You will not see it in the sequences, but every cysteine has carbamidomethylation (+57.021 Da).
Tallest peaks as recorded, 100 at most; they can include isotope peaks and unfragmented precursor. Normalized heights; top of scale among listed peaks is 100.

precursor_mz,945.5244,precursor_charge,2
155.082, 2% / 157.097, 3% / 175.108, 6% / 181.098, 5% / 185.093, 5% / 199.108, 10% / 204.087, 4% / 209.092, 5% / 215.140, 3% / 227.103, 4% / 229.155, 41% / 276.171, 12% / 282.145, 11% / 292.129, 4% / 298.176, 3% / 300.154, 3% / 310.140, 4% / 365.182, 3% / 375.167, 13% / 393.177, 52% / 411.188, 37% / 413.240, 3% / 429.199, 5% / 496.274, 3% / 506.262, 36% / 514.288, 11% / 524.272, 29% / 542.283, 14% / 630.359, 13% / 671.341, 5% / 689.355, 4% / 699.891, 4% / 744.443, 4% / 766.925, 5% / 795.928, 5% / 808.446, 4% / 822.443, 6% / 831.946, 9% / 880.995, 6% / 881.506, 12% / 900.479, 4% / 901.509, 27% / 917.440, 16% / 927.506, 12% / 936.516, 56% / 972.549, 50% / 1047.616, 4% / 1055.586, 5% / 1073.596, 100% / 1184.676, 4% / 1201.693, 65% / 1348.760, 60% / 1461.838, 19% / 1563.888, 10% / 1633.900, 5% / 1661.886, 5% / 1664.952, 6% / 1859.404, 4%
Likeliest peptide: EPTTLFKTASALRSSAPL
Match probability: 99%
Runners-up: none close
Modified residues: none
Elemental formula: C84H140N22O27
Explained intensity: 72%
Species: Mus musculus
Fragment assignments:
* 229.155 = y2
* 630.359 = y6
* 901.509 = y9
* 972.549 = y10
* 1073.596 = y11
* 1201.693 = y12
* 1348.760 = y13
* 1461.838 = y14
* 880.995 = y17 2+
* 227.103 = b2
* 429.199 = b4
* 542.283 = b5
* 689.355 = b6
* 795.928 = b15 2+
* 1661.886 = b16
* 1055.586 = y11-H2O
* 209.092 = b2-H2O
* 310.140 = b3-H2O
* 411.188 = b4-H2O
* 524.272 = b5-H2O
* 671.341 = b6-H2O
* 900.479 = b8-H2O
* 699.891 = b13-H2O 2+
* 822.443 = b16-H2O 2+
* 199.108 = a2
* 300.154 = a3
* 514.288 = a5
* 1633.900 = a16
* 936.516 = precursor-H2O 2+
* 215.140 = TL internal
* 276.171 = FK internal
* 413.240 = PTTL internal

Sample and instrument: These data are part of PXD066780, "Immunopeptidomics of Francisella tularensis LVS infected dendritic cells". The experiment did not involve protease digestion of the sample. Note that the instrument was Q Exactive.